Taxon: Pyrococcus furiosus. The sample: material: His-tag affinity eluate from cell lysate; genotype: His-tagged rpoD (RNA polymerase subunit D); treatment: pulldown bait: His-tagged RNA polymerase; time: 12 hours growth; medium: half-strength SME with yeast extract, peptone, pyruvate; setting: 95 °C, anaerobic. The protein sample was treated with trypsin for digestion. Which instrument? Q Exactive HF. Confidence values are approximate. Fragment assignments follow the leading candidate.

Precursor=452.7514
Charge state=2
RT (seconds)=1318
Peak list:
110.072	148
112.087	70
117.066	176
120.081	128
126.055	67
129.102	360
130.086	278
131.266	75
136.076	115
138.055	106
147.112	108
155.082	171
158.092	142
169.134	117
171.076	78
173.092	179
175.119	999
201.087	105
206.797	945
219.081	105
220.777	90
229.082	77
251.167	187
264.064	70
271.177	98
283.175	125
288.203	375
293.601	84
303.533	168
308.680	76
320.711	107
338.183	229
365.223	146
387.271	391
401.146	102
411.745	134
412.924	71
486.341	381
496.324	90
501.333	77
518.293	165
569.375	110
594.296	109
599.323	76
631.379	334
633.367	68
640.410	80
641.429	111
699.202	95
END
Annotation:
ion	m/z
immonium R-NH3	112.087
y1-NH3	158.092
a2	173.092
y1	175.119
b2	201.087
y2-NH3	271.177
y2	288.203
y5-NH3++	308.680
y3	387.271
b4-H2O	401.146
y4	486.341
y5-CH4SO	569.375
y6-CH4SO	640.410
Top candidate: EAAM[+15.9949]VVLR
P(correct): 99%
PTMs: oxidation on M4 | Elemental formula: C38H69N11O12S | Error: +3.8 ppm | Bond coverage: 5 of 7 | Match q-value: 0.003 | Source protein: AAA family ATPase (PFDSM3638_04840, A0A5C0XP72) | Species: Pyrococcus furiosus